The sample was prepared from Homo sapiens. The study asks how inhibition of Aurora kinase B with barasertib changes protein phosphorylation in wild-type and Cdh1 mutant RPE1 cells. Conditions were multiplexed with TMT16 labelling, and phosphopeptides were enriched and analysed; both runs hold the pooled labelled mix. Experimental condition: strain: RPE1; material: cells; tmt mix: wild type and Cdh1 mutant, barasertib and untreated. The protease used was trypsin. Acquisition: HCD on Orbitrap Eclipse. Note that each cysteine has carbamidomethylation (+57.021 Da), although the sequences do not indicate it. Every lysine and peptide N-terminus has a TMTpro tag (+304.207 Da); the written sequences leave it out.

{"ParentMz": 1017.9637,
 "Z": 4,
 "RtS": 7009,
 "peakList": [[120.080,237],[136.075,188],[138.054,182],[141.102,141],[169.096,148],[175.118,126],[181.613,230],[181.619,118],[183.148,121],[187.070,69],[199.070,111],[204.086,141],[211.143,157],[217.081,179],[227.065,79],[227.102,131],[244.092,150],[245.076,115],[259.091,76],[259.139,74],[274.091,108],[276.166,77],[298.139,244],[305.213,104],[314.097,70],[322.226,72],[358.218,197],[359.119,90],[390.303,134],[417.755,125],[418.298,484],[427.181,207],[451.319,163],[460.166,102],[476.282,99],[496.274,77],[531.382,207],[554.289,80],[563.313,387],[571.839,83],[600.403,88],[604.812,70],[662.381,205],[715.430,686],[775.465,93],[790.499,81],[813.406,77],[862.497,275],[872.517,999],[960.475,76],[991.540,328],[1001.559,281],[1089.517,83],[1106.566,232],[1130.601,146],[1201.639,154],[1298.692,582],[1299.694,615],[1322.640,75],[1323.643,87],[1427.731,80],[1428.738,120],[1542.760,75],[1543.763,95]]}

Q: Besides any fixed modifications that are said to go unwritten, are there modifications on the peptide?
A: Yes. To be listed: phosphorylation on S3.

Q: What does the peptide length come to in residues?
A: 34 residues.

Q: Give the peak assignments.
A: 175.118 is y1 +R; 276.166 is y2 +T; 476.282 is y4 +SI; 563.313 is y5 +S; 662.381 is y6 +V; 775.465 is y7 +L; 872.517 is y8 +P; 1001.559 is y9 +E; 1130.601 is y10 +E; 1201.639 is y11 +A; 1298.692 is y12 +P; 1427.731 is y13 +E; 1542.760 is y14 +D; 418.298 is b1 +L; 531.382 is b2 +I; 813.406 is b4 +S[+79.9663]D; 960.475 is b5 +F; 1089.517 is b6 +E; 259.139 is y2-17; 600.403 is b3-98; 715.430 is b4-98; 862.497 is b5-98; 991.540 is b6-98; 1106.566 is b7-98; 1322.640 is b9-98; 390.303 is a1; 141.102 is PA-28 internal; 169.096 is PA internal; 183.148 is PL-28 internal; 187.070 is GE internal; 199.070 is DT-18 internal; 211.143 is PL internal; 217.081 is DT internal; 227.065 is ED-18 internal; 227.102 is EP internal; 244.092 is NE internal; 245.076 is ED internal; 259.091 is EE internal; 298.139 is EPA internal; 359.119 is DNE internal; 427.181 is EPAE internal; 460.166 is TDNE internal; 120.080 is Imm-F; 136.075 is Imm-Y; 305.213 is cleaved tag; 1299.694 is y12+i; 1323.643 is b9-98+i; 1428.738 is y13+i; 1543.763 is y14+i

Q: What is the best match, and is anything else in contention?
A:
* LIS[+79.9663]DFEDTDGEGGAYTDNELDEPAEEPLVSSITR - firm, 99%